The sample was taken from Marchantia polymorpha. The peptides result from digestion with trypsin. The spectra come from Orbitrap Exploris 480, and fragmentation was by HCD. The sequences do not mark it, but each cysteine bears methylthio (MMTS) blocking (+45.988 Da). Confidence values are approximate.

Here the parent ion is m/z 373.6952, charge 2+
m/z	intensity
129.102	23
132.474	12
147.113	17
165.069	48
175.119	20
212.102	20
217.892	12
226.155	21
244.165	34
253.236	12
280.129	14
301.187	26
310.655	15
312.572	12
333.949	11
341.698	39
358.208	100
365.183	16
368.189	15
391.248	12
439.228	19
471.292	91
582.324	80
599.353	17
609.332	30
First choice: M[+15.9949]AGLNPK
Est. probability: 98%
Lower-ranked matches: none
Modified residues: oxidation on M1; Formula: C31H55N9O10S; Precursor error: -4.6 ppm; Intensity explained: 67%; Bonds covered: 5 of 6; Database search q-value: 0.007; Protein: Thaumatin-like protein (AXG93_4202s1120, A0A176WFW7); Location: 1-7; Precursor neutral mass: 745.376 Da; Residues whose order the peaks leave open: A2-G3
Fragment matches:
y1-18: 129.102
y1: 147.113
b3-64: 212.102
y2-18: 226.155
y2: 244.165
precursor-64^2+: 341.698
y3: 358.208
precursor-17^2+: 365.183
b5-64: 439.228
y4: 471.292
y6-17: 582.324
y6: 599.353